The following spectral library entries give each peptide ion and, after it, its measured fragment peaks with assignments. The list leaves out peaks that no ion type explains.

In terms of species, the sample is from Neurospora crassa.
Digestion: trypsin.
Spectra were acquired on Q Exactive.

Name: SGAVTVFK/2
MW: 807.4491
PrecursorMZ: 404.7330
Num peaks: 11
117.07 46 a2
120.08 74 Imm-F
129.10 100 y1-H2O
130.09 41 y1-NH3
145.06 80 b2
147.11 58 y1
216.10 30 b3
294.18 82 y2
393.25 15 y3
494.30 35 y4
593.37 19 y5
Reliability: 0.99

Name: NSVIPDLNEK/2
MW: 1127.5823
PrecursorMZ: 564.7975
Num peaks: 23
129.10 38 y1-H2O
130.09 15 y1-NH3
147.11 21 y1
174.09 26 a2
184.07 20 b2-H2O
185.09 11 PD-CO internal
187.11 14 SV internal
202.08 52 b2
213.09 31 PD internal
283.14 52 b3-H2O
284.12 16 b3-NH3
301.15 73 b3
326.17 19 IPD internal
358.19 11 y6++
373.17 20 y3-NH3
390.20 29 y3
440.22 18 PDLN internal
503.28 40 y4
569.26 16 PDLNE internal
618.31 12 y5
698.34 13 y6-NH3
715.36 100 y6
828.45 23 y7
Reliability: 0.99